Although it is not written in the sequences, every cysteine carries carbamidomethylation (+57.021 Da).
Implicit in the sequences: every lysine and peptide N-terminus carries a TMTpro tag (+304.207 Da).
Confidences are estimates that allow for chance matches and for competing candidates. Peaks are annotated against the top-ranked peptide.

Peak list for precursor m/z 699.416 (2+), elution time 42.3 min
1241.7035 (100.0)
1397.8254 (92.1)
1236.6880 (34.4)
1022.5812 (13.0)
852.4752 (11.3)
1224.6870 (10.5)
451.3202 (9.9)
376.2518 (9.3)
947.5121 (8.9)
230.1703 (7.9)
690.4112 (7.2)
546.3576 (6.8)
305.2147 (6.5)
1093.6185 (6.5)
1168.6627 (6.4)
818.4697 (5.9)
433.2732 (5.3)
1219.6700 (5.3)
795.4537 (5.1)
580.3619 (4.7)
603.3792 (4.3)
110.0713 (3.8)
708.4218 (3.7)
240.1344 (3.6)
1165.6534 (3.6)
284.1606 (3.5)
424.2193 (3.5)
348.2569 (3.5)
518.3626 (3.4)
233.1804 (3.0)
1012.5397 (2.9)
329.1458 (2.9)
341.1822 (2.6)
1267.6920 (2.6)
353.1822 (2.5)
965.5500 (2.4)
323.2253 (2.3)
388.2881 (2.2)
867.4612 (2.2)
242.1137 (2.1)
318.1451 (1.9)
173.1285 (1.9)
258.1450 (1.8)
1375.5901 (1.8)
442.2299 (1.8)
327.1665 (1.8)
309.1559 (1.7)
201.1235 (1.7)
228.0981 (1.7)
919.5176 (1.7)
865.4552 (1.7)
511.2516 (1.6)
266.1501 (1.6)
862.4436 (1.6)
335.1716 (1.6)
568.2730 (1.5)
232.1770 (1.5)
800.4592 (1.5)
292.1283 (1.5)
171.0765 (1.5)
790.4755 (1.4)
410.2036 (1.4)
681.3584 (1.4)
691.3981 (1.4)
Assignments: 240.1344 internal LGS-H2O; 258.1450 internal LGS; 305.2147 tag ion; 348.2569 a1+; 376.2518 b1+; 433.2732 b2+; 451.3202 y1+; 518.3626 a3+; 546.3576 b3+; 580.3619 y2+; 603.3792 b4+; 690.4112 b5+; 691.3981 y3-NH3+; 708.4218 y3+; 790.4755 a6+; 795.4537 y4+; 800.4592 b6-H2O+; 818.4697 b6+; 852.4752 y5+; 919.5176 a7+; 947.5121 b7+; 1022.5812 y7+; 1397.8254 precursor+
Possible peptides:
- AGLGSQEK	confident
PTMs: only the fixed ones | Formula: C48[13C]14H106N12[15N]4O19 | Matched intensity: 46% | Cleavages seen: 7 of 7 | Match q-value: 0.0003 | Protein match: SH3 and multiple ankyrin repeat domains protein 1 (Shank1, Q9WV48) | Residues: 1430-1437 | Taxon: Rattus norvegicus | Observed mass: 1396.817 Da | Order not fixed by the main ion series: none

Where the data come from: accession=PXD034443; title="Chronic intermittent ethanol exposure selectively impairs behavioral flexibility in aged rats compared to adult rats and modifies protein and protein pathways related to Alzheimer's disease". The sample analysed here came from Rattus norvegicus. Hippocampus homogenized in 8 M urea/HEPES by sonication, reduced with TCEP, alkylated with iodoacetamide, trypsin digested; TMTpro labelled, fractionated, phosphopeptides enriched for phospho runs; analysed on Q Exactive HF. Conditions of this sample: material: hippocampus; time: young adult (8 weeks old at start); tmt mix: ethanol gavage and water gavage rats; fraction: 4. The sample was digested using trypsin. Instrument used: Q Exactive HF.